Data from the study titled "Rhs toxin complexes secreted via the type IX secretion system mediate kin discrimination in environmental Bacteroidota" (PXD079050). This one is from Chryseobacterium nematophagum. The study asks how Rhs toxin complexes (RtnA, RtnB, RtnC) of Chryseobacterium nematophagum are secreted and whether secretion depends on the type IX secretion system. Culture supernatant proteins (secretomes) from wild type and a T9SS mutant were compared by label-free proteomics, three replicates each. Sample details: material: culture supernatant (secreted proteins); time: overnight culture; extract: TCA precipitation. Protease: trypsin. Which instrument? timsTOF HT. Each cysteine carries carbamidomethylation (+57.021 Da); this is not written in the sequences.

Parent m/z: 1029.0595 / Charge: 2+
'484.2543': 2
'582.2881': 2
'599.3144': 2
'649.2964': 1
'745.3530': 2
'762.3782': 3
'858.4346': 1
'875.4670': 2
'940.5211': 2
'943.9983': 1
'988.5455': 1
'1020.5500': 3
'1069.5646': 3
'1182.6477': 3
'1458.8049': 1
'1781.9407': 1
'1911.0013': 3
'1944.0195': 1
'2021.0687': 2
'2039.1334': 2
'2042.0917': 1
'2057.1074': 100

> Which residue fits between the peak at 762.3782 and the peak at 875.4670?
The observed gap, 113.0888, agrees with the residue mass of leucine or isoleucine (L/I), 113.0841.

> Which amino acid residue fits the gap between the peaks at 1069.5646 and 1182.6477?
The step is 113.0831; leucine or isoleucine (L/I) has residue mass 113.0841 and matches it.

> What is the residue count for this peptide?
The peptide is 18 residues long.

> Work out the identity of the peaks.
y4+	484.2543
b6-NH3+	582.2881
b6+	599.3144
b7-NH3+	745.3530
b7+	762.3782
b8-NH3+	858.4346
b8+	875.4670
y8+	940.5211
y16++	943.9983
b9+	988.5455
precursor-NH3++	1020.5500
y9+	1069.5646
y10+	1182.6477
y12+	1458.8049
b16+	1781.9407
b17+	1911.0013
y17+	1944.0195
precursor+	2057.1074

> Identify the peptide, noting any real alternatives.
LGNSNIYIIELTNKHAEK
Reliability: 0.99